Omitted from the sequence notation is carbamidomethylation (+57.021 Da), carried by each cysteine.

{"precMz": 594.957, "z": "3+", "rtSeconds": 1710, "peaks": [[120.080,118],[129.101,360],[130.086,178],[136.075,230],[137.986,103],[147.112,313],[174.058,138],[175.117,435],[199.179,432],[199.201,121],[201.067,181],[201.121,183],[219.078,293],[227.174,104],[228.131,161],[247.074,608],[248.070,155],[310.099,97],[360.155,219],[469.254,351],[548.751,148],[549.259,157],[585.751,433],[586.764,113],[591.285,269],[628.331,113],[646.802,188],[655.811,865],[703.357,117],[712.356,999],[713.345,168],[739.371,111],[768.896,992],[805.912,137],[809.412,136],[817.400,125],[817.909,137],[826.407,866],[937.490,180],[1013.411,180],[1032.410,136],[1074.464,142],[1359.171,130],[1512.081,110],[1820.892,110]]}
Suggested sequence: MDLIEEDKREETFK
Conf.: firm, 99%
Modifications: none; Chemical formula: C76H123N19O28S; Monoisotopic mass: 1781.8506 Da; Share of listed intensity explained: 65%; Backbone bonds with an ion: 8 of 13; Protein's organism: Caenorhabditis elegans; Neutral mass: 1781.849 Da; Residues whose order the peaks leave open: E6-D7, R9-F13
Peak identities: y1 147.112; y6 809.412; y7++ 469.254; y9++ 591.285; y10++ 655.811; y11++ 712.356; y12++ 768.896; y13++ 826.407; b2 247.074; b3 360.155; y1-H2O 129.101; y1-NH3 130.086; y10-H2O++ 646.802; y11-H2O++ 703.357; y13-H2O++ 817.400; a2 219.078; int(LI-CO) 199.179; int(LI) 227.174; immonium F 120.080; y13-H2O++ 13C 817.909

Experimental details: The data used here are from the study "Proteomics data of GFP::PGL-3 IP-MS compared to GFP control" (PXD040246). Sample organism: Caenorhabditis elegans. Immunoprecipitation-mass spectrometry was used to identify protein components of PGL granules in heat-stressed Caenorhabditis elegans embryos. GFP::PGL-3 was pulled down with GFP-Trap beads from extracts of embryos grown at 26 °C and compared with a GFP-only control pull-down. The sample: material: embryos; treatment: heat stress (26 °C); extract: GFP-Trap immunoprecipitation. The digesting enzyme was trypsin. Instrument: Orbitrap Exploris 480, HCD.